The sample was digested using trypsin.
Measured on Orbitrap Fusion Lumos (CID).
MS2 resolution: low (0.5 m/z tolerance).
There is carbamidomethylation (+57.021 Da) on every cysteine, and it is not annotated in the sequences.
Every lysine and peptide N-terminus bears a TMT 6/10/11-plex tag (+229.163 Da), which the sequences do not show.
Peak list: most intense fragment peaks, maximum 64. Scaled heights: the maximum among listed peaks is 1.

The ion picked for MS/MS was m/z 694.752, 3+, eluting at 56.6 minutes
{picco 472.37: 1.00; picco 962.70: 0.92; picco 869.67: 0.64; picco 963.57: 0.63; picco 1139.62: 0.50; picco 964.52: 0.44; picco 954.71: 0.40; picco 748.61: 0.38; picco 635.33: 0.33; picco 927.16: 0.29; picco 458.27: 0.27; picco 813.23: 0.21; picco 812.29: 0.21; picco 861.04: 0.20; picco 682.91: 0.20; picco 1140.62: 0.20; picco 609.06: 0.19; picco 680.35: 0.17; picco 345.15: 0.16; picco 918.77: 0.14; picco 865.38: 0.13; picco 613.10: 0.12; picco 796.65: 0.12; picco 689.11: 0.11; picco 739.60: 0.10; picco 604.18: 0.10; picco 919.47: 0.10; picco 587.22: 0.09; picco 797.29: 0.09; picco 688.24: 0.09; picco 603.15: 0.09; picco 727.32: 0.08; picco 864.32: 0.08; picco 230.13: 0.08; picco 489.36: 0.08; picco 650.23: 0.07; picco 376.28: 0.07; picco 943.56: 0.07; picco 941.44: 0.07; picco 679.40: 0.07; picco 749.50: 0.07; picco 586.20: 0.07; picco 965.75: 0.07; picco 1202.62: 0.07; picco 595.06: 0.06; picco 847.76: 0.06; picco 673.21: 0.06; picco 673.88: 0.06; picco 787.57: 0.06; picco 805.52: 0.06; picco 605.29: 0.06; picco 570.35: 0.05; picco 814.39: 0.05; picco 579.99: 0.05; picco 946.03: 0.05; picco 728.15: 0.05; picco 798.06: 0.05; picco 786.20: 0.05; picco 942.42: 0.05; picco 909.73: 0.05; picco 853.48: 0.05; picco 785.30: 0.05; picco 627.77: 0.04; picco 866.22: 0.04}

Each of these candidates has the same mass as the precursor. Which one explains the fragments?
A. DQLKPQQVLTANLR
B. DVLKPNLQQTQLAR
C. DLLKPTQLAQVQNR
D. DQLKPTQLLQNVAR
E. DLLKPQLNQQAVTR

It is D, DQLKPTQLLQNVAR. Totals of matched b and y ions: 12 for A, 6 for B, 6 for C, 17 for D and 5 for E.

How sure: very high
What each peak is: y4 2+ at 230.13 | y3 or b1 at 345.15 | b4 2+ at 472.37 | b3 at 586.20 | y5 at 587.22 | b7 2+ at 635.33 | b8-H2O 2+ at 682.91 | precursor-H2O 3+ at 689.11 | b9-H2O 2+ at 739.60 | b9 2+ at 748.61 | y12-H2O 2+ at 796.65 | y12 2+ at 805.52 | b10 2+ at 812.29 | y13 2+ or b11 2+ at 869.67 | b12 2+ at 918.77 | y8 at 941.44 | y8 isotope at 942.42 | b4 at 943.56 | b13 2+ at 954.71 | y10 at 1139.62 | y10 isotope at 1140.62